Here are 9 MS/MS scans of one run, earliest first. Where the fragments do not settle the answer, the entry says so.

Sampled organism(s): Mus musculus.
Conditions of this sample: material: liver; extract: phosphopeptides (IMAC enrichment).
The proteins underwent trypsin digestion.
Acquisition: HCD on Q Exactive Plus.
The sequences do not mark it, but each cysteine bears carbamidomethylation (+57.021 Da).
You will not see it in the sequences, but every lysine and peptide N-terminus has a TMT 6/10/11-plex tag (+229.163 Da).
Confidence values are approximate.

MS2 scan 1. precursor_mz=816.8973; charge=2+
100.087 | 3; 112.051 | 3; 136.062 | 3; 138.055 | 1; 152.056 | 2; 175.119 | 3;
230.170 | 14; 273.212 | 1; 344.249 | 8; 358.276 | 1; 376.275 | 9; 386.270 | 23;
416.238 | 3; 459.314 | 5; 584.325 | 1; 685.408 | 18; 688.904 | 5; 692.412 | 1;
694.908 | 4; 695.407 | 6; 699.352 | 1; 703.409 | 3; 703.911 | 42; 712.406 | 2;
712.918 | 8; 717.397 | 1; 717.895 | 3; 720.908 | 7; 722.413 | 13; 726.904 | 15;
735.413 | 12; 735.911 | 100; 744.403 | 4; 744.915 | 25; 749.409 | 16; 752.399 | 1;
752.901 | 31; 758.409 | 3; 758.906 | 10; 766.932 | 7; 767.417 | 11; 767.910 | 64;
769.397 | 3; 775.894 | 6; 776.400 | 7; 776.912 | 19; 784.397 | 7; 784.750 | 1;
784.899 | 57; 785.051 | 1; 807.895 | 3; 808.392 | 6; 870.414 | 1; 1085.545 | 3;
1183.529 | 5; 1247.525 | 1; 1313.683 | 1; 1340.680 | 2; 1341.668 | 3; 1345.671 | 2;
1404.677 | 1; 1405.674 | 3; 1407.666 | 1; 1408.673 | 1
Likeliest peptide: RPM(ox)SS(ph)PEM(ox)K
ID confidence: 0.90
Other possibilities: RPM(ox)S(ph)SPEM(ox)K [0.05]
The fragments leave the site open.
Mods: oxidation on M3, phosphorylation on S5 and oxidation on M8 | Formula: C59[13C]8H116N15[15N]2O23PS2 | Monoisotopic mass: 1631.7818 Da | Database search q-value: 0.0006
Assigned peaks (best match):
230.170  intact tag
358.276  a1
376.275  y1
386.270  b1
459.314  y2-CH4SO
685.408  y4-CH4SO
717.397  b4
749.409  y4
767.910  parent-H3PO4 2+
784.899  parent-CH4SO 2+
807.895  parent-H2O 2+
808.392  parent-NH3 2+
1183.529  y8-CH4SO
1247.525  y8

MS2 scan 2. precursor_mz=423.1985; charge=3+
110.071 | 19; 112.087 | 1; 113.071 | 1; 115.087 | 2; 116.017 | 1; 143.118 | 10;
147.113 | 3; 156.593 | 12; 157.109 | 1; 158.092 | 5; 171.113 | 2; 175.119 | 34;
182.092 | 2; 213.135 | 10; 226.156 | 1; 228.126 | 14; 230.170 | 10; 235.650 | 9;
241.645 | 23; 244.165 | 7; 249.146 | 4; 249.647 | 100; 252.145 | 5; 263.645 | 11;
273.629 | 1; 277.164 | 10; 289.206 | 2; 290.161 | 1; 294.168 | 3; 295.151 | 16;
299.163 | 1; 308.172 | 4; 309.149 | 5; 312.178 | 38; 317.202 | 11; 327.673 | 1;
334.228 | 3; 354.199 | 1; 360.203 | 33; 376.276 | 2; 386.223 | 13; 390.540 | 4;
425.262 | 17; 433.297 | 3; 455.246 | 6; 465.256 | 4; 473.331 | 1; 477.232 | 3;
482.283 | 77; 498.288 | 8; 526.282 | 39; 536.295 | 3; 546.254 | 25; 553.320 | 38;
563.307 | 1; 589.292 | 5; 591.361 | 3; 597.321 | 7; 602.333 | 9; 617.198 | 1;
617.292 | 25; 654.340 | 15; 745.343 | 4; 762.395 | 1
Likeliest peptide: SCS(ph)AAGLHR
ID confidence: 0.99
Mods: phosphorylation on S3 | Formula: C45[13C]4H84N16[15N]O18PS | Monoisotopic mass: 1266.5743 Da | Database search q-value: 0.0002
Assigned peaks:
110.071  H immonium
112.087  R-NH3 immonium
143.118  int(GL-CO)
156.593  y2 2+
157.109  y1-H2O
158.092  y1-NH3
171.113  int(GL)
175.119  y1
213.135  y3 2+
230.170  intact tag
241.645  y4 2+
277.164  y5 2+
289.206  a1
294.168  y2-H2O
295.151  y2-NH3
308.172  int(GLH)
312.178  y2
317.202  b1
390.540  parent-H3PO4 3+
425.262  y3
465.256  y4-NH3
477.232  b2
482.283  y4
536.295  y5-NH3
546.254  b3-H3PO4
553.320  y5
617.292  b4-H3PO4
745.343  b6-H3PO4

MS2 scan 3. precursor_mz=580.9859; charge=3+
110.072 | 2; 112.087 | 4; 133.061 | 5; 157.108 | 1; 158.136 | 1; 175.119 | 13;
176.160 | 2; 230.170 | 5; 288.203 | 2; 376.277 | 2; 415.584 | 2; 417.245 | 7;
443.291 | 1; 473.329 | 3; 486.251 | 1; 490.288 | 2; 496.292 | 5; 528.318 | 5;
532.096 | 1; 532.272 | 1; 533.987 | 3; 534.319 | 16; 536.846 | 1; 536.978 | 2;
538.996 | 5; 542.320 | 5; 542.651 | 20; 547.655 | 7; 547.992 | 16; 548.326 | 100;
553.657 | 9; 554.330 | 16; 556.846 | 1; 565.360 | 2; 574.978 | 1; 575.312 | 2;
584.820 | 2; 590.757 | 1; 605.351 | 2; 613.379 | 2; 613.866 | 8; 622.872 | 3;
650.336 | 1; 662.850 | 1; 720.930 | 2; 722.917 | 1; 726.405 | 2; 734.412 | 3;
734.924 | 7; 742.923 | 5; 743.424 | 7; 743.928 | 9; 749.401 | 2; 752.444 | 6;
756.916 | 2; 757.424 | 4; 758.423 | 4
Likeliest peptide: GRLS(ph)KEDIER
ID confidence: 0.90
Mods: phosphorylation on S4 | Formula: C65[13C]8H128N19[15N]2O25P | Monoisotopic mass: 1739.9337 Da | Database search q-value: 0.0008
Assigned peaks:
112.087  R-NH3 immonium
157.108  y1-H2O
175.119  y1
230.170  intact tag
417.245  y3
443.291  b2
532.272  y4
548.326  parent-H3PO4 3+
574.978  parent-H2O 3+
575.312  parent-NH3 3+
613.866  b7-H3PO4 2+
662.850  b7 2+
734.924  b9-H3PO4 2+

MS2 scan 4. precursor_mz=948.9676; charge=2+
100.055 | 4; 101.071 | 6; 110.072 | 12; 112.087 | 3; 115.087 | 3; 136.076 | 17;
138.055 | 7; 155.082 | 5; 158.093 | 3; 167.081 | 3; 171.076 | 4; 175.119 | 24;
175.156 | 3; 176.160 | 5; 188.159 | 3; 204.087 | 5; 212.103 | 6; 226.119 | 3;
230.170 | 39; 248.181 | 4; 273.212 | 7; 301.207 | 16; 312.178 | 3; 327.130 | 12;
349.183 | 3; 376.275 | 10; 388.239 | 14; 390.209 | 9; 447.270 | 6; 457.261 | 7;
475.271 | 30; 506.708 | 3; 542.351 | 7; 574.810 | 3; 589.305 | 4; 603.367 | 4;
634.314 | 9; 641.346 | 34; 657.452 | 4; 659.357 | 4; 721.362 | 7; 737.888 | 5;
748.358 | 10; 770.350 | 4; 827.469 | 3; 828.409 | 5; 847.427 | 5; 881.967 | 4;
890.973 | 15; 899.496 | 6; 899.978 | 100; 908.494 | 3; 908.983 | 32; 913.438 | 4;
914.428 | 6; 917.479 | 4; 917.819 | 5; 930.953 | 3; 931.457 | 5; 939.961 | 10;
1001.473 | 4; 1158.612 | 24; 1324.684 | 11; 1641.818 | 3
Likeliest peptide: ASSPS(ph)PLTVGTAESQR
ID confidence: 0.95
Mods: phosphorylation on S5 | Formula: C73[13C]4H131N21[15N]O31P | Monoisotopic mass: 1895.9193 Da
Assigned peaks:
101.071  Q immonium
112.087  R-NH3 immonium
158.093  y1-NH3
175.119  y1
230.170  intact tag
273.212  a1
301.207  b1
388.239  b2
390.209  y3
457.261  b3-H2O
475.271  b3
641.346  b5-H3PO4
748.358  y7
847.427  y8
899.978  parent-H3PO4 2+
931.457  b7-H2O
939.961  parent-H2O 2+
1158.612  y11
1324.684  y13-H3PO4

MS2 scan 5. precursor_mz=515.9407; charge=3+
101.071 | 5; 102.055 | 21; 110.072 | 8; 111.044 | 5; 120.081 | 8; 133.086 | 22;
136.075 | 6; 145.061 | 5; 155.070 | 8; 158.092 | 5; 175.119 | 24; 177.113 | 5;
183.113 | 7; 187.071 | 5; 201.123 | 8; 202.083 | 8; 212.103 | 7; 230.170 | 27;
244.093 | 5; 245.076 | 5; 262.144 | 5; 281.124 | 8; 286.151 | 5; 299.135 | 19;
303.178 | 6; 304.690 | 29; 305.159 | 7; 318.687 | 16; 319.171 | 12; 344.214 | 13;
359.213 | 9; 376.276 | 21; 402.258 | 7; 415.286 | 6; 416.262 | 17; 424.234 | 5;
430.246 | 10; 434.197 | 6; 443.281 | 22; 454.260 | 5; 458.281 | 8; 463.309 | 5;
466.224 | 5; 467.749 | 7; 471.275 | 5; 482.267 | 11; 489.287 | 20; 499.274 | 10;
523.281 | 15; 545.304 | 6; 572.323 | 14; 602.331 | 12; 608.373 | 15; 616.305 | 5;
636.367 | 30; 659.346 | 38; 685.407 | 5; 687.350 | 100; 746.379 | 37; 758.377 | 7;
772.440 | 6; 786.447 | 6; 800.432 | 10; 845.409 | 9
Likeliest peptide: NVEDLSGGELQR
ID confidence: 0.99
Mods: only the fixed ones | Formula: C61[13C]4H109N18[15N]O24 | Monoisotopic mass: 1544.7997 Da | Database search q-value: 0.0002
Assigned peaks:
101.071  Q immonium
102.055  E immonium
158.092  y1-NH3
175.119  y1
202.083  int(SGG)
230.170  intact tag
244.093  int(GGE)
286.151  y2-NH3
303.178  y2
344.214  b1
415.286  a2
416.262  y3
443.281  b2
545.304  y4
572.323  b3
602.331  y5
659.346  y6
687.350  b4
746.379  y7
772.440  a5
800.432  b5

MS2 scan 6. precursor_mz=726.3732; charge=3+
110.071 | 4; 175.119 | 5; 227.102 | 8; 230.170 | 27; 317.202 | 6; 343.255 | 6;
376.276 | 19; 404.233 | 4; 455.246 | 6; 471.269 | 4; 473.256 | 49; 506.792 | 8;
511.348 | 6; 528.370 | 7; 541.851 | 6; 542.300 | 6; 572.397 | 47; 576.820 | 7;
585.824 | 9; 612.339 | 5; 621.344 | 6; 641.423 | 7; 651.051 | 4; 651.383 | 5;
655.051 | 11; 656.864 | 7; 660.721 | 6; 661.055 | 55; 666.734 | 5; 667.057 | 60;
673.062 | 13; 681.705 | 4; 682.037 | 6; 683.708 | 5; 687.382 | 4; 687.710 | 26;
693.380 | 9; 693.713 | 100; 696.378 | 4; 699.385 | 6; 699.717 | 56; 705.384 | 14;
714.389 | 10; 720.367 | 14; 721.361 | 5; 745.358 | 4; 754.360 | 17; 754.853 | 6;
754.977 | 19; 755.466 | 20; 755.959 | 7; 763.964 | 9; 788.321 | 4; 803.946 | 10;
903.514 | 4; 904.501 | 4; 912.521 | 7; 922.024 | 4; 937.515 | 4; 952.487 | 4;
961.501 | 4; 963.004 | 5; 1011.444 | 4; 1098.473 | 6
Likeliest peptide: SSS(ph)PVTELTARS(ph)PVK
ID confidence: 0.90
Other possibilities: SSSPVT(ph)ELTARS(ph)PVK [0.05]
The fragments leave the site open.
Mods: phosphorylation on S3 and phosphorylation on S12 | Formula: C82[13C]8H157N21[15N]2O34P2 | Monoisotopic mass: 2176.0948 Da | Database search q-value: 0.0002
Assigned peaks (best match):
230.170  intact tag
317.202  b1
376.276  y1
404.233  b2
473.256  b3-H3PO4
541.851  y8-H3PO4 2+
572.397  y3
641.423  y4-H3PO4
693.713  parent-H3PO4 3+
720.367  parent-H2O 3+
803.946  y12 2+

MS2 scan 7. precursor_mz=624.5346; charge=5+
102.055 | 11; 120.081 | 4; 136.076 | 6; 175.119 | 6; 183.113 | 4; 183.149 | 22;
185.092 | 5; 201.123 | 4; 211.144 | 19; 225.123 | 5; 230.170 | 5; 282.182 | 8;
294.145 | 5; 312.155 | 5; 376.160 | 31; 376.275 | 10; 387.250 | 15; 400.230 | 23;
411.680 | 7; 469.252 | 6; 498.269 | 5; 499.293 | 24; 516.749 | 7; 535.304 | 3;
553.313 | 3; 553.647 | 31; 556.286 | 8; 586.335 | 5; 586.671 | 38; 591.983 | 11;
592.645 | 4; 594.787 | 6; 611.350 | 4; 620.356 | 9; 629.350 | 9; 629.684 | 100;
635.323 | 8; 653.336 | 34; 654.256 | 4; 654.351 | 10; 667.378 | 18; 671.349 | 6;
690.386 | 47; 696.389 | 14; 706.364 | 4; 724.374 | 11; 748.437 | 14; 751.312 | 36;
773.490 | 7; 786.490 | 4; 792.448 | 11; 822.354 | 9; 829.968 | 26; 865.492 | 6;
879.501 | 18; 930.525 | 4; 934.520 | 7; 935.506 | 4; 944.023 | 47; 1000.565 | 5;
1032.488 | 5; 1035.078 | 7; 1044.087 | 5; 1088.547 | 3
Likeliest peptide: KADGPRPSLDYVELSPLAPSS(ph)PQR
ID confidence: 0.95
Mods: phosphorylation on S21 | Formula: C129[13C]8H223N34[15N]2O44P | Monoisotopic mass: 3117.6266 Da | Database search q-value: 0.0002
Assigned peaks:
102.055  E immonium
136.076  Y immonium
175.119  y1
183.113  int(SL-H2O)
183.149  int(PL-CO)
185.092  int(PS)
201.123  int(SL)
211.144  int(PL)
230.170  intact tag
282.182  int(PLA)
376.160  y6 2+
387.250  b3 2+
400.230  y3
411.680  y7 2+
469.252  y4-H3PO4
499.293  b10 3+
516.749  y9 2+
553.647  b11 3+
556.286  y5-H3PO4
586.671  b12 3+
629.684  b13 3+
653.336  y6-H3PO4
654.256  y5
667.378  b14 3+
696.389  b15 3+
724.374  y7-H3PO4
748.437  b10 2+
751.312  y6
773.490  b3
822.354  y7
829.968  b11 2+
879.501  b12 2+
935.506  b13-NH3 2+
944.023  b13 2+
1000.565  b14 2+
1032.488  y9
1035.078  b15-H2O 2+
1044.087  b15 2+

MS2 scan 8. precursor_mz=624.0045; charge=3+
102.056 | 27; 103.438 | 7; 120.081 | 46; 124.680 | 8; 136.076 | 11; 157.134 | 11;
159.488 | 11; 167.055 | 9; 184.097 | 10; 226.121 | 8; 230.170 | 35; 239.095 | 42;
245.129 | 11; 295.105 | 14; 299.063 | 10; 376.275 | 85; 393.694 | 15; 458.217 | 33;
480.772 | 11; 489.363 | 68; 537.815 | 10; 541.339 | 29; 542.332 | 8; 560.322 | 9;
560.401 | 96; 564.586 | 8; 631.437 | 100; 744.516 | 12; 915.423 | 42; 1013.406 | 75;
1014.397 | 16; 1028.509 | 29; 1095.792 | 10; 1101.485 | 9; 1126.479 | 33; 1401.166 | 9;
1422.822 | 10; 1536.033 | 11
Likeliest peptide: GSVS(ph)EDELIAAIK
ID confidence: 0.75
Other possibilities: GS(ph)VSEDELIAAIK [0.25]
The fragments leave the site open.
Assigned peaks (best match):
102.056  E immonium
230.170  intact tag
376.275  y1
489.363  y2
542.332  y8-H2O 2+
560.401  y3
631.437  y4
744.516  y5
915.423  b7-H3PO4
1013.406  b7
1028.509  b8-H3PO4
1126.479  b8

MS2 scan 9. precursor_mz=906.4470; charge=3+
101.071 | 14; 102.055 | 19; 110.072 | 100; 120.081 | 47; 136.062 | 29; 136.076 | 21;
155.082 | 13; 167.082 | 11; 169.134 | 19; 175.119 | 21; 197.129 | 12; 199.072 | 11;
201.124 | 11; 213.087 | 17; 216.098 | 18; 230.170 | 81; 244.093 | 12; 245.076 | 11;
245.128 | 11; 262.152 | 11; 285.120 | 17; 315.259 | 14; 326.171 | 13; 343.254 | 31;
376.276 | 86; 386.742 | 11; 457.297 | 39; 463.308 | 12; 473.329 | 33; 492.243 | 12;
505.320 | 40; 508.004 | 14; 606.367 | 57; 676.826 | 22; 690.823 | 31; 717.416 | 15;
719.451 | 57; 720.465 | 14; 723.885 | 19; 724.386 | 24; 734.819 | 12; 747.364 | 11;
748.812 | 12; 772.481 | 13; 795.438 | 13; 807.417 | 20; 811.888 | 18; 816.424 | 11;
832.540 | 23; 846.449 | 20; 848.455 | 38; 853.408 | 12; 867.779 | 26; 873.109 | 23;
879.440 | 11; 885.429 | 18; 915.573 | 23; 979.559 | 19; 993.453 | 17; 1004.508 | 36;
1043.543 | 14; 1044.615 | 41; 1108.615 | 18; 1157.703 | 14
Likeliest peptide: INPYMSS(ph)PCHIEM(ox)ILTEK
ID confidence: 0.85
Other possibilities: INPYMS(ph)SPCHIEM(ox)ILTEK [0.15]
The fragments leave the site open.
Mods: phosphorylation on S7 and oxidation on M13 | Formula: C110[13C]8H192N25[15N]2O37PS3 | Monoisotopic mass: 2716.3081 Da | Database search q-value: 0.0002
Assigned peaks (best match):
102.055  E immonium
110.072  H immonium
136.076  Y immonium
230.170  intact tag
315.259  a1
343.254  b1
376.276  y1
457.297  b2
505.320  y2
606.367  y3
717.416  b4
719.451  y4
748.812  b10 2+
832.540  y5
848.455  b5
915.573  y6-CH4SO
1004.508  b7-H3PO4
1044.615  y7-CH4SO
1108.615  y7
1157.703  y8-CH4SO